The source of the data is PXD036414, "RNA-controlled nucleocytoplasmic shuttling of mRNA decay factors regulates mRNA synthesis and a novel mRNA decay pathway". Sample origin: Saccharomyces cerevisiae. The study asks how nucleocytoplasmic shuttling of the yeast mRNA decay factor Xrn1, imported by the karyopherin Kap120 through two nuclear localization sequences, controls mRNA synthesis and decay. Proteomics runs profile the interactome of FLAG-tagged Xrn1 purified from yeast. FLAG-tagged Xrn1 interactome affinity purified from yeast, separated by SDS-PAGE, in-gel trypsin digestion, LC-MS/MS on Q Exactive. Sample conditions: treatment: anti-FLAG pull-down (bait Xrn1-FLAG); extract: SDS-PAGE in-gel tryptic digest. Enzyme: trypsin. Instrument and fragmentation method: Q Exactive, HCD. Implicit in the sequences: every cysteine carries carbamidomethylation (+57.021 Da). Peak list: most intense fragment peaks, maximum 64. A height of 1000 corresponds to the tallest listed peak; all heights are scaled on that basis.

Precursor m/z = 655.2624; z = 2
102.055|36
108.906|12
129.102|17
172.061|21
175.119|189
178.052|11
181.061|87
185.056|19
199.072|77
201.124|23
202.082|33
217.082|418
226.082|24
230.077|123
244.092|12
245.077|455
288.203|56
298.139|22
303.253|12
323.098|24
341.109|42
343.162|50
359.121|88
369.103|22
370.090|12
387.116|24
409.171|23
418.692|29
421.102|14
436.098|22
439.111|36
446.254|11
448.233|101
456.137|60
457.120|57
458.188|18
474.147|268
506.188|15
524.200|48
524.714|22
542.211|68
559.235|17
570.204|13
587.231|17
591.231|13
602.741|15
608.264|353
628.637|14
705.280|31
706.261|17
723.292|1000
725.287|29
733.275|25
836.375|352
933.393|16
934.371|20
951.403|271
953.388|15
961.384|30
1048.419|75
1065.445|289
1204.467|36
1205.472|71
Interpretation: DENDIDCCIR
Estimated confidence: 0.99
Modifications: only the fixed ones
Monoisotopic mass: 1308.5075 Da
Precursor error: +2.1 ppm
Explained intensity: 84%
Bond coverage: 8 of 9
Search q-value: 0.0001
Protein match: m7GpppN-mRNA hydrolase (DCP2, P53550)
Location: 139-148
Organism: Saccharomyces cerevisiae
Observed mass: 1308.510 Da
Stretches of unproven order: D1-E2
Annotation:
immonium E 102.055
y1 175.119
int. ND-CO 202.082
a2 217.082
int. EN-H2O 226.082
int. ND 230.077
int. EN 244.092
b2 245.077
y2 288.203
b3-H2O 341.109
int. NDI 343.162
b3 359.121
y6^2 418.692
int. DCC 436.098
y3 448.233
b4-H2O 456.137
b4-NH3 457.120
int. NDID 458.188
b4 474.147
y8-NH3^2 524.714
a5 559.235
b5-NH3 570.204
b5 587.231
y4 608.264
y5-H2O 705.280
y5-NH3 706.261
y5 723.292
y6 836.375
y7-H2O 933.393
y7-NH3 934.371
y7 951.403
y8-NH3 1048.419
y8 1065.445